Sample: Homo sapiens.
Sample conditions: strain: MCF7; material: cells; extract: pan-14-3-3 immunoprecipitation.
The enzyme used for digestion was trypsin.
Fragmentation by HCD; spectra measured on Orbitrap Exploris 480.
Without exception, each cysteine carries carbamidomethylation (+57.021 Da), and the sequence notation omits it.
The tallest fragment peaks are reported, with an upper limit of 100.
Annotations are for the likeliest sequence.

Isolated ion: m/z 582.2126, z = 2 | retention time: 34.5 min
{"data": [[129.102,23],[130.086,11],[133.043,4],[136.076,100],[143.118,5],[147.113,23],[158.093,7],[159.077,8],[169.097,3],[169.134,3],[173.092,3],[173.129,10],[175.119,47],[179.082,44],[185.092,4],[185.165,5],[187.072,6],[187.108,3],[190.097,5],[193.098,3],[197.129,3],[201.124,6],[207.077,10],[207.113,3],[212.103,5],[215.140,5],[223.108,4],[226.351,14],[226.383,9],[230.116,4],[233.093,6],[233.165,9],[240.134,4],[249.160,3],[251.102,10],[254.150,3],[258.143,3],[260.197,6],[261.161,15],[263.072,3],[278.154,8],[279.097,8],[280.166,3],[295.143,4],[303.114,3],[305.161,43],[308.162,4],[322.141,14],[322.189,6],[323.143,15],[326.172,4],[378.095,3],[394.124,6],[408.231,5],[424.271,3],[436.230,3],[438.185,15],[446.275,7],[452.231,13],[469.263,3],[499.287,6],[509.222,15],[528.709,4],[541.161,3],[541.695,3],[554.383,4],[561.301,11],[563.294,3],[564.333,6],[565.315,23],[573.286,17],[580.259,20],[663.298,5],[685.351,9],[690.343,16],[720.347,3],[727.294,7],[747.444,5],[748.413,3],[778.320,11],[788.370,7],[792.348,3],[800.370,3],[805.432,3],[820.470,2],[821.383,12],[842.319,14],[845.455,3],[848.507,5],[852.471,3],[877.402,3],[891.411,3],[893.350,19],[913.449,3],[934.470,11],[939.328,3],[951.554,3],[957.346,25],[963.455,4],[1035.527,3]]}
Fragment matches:
| m/z | ion |
|---|---|
| 147.113 | y1 +K |
| 278.154 | y2 +M |
| 438.185 | y3 +C |
| 509.222 | y4 +A |
| 580.259 | y5 +A |
| 727.294 | y6 +M[Oxidation] |
| 842.319 | y7 +D |
| 957.346 | y8 +D |
| 207.077 | b1 +[Carbamyl]-Y |
| 129.102 | y1-H2O |
| 130.086 | y1-NH3 |
| 663.298 | y6-CH4SO |
| 778.320 | y7-CH4SO |
| 893.350 | y8-CH4SO |
| 179.082 | a1 |
| 303.114 | AAC internal |
| 378.095 | DDM[Oxidation] internal |
| 133.043 | C(cam) immonium |
| 136.076 | Y immonium |
Proposed peptide: [Carbamyl]-YDDM[Oxidation]AACMK
How sure: 0.85
Bond coverage: 8 of 8 | Protein: 14-3-3 protein zeta/delta (YWHAZ, P63104) | Protein positions: 19-27 | Protein's organism: Homo sapiens | Observed mass: 1162.411 Da | Residues whose order the peaks leave open: none